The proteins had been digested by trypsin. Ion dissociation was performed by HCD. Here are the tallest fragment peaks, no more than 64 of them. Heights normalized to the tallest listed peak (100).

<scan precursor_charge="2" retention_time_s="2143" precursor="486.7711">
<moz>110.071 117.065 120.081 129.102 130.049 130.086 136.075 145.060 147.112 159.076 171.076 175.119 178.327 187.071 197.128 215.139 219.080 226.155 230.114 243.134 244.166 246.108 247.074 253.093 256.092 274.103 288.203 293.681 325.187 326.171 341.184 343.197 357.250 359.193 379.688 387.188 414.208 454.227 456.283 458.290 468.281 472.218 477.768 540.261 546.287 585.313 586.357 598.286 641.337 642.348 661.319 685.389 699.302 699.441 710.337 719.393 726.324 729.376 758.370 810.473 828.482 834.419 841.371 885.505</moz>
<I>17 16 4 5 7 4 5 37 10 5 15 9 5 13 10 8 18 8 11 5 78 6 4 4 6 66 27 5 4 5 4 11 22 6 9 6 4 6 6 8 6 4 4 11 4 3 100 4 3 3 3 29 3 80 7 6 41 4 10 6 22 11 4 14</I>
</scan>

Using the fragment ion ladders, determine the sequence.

In neutral form, the 2+ precursor at m/z 486.7711 has a mass of 971.528 Da.

Stepping through the y ions from the C-terminus, beginning from water plus a proton (19.018):
y1 147.112: +128.094 = K
y2 244.166: +97.054 = P
y3 357.250: +113.084 = L/I
y5 586.357: +229.107 = a gap, perhaps Q + T
y6 699.441: +113.084 = L/I
y7 828.482: +129.041 = E
y8 885.505: +57.023 = G
Going from the last y ion to the whole peptide (MH+): 87.03 = S

b ladder as read from the N-terminus, with a proton (1.007) as the base:
b2 145.060: +144.053 = a gap, perhaps G + S
b3 274.103: +129.043 = E
b4 387.188: +113.085 = L/I
b 729.376: +342.188 = a gap, perhaps R + W
Going from the last b ion to the whole peptide (MH+ minus water): 225.15 = a gap, perhaps K + P

Reading, N- to C-terminus: SGEL[229.107 Da]LPK (unresolved stretches are given as masses). Each L may be isoleucine.

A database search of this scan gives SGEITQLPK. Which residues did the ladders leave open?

Gap 229.107 -> TQ (229.106)
Peptide mass: 971.529 Da (calculated).

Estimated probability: 99%
Fragment annotation: 147.112 -> y1, 244.166 -> y2, 357.250 -> y3, 586.357 -> y5, 293.681 -> y5^2, 699.441 -> y6, 828.482 -> y7, 885.505 -> y8, 145.060 -> b2, 274.103 -> b3, 387.188 -> b4, 729.376 -> b7, 129.102 -> y1-H2O, 130.086 -> y1-NH3, 226.155 -> y2-H2O, 468.281 -> y4-NH3, 810.473 -> y7-H2O, 256.092 -> b3-H2O, 598.286 -> b6-H2O, 117.065 -> a2, 246.108 -> a3, 359.193 -> a4, 477.768 -> p-H2O^2, 159.076 -> internal GE-CO, 187.071 -> internal GE, 197.128 -> internal IT-H2O, 215.139 -> internal IT, 230.114 -> internal TQ, 243.134 -> internal EI, 325.187 -> internal ITQ-H2O, 343.197 -> internal ITQ, 456.283 -> internal ITQL